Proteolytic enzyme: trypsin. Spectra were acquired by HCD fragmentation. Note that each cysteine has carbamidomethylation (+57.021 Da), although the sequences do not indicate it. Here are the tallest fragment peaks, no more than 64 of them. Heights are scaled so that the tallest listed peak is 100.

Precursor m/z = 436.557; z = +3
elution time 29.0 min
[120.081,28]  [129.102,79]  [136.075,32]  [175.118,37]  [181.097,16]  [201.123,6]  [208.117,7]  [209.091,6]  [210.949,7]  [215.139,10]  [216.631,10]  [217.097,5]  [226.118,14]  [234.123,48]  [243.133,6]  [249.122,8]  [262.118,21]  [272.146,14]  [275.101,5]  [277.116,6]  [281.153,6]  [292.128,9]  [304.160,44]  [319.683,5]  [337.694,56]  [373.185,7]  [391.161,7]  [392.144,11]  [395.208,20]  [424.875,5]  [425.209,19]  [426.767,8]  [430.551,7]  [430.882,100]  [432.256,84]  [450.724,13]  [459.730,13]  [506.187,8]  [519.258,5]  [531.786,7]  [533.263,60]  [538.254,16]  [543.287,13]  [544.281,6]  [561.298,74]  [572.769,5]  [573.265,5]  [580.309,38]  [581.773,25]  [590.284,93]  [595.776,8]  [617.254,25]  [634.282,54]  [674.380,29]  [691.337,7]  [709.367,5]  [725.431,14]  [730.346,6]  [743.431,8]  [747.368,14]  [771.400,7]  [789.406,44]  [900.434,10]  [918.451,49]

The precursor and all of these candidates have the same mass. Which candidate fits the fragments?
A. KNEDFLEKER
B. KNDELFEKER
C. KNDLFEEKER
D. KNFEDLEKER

Answer: D, KNFEDLEKER.

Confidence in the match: very high, 99%
Annotated peaks: 120.081 is immonium F | 175.118 is y1+ | 208.117 is y3-NH3++ | 215.139 is internal-LE-CO | 216.631 is y3++ | 226.118 is b2-NH3+ | 234.123 is internal-NF-CO | 243.133 is internal-LE | 249.122 is internal-FE-CO | 262.118 is internal-NF | 272.146 is y4-H2O++ | 277.116 is internal-FE | 281.153 is y4++ | 304.160 is y2+ | 337.694 is y5++ | 373.185 is b3-NH3+ | 391.161 is internal-NFE | 392.144 is internal-FED | 395.208 is y6++ | 430.551 is prec-H2O+++ | 430.882 is prec-NH3+++ | 432.256 is y3+ | 450.724 is y7-H2O++ | 459.730 is y7++ | 506.187 is internal-NFED | 519.258 is b4+ | 533.263 is y8++ | 543.287 is y4-H2O+ | 561.298 is y4+ | 581.773 is y9-NH3++ | 590.284 is y9++ | 617.254 is b5-NH3+ | 634.282 is b5+ | 674.380 is y5+ | 730.346 is b6-NH3+ | 747.368 is b6+ | 771.400 is y6-H2O+ | 789.406 is y6+ | 900.434 is y7-H2O+ | 918.451 is y7+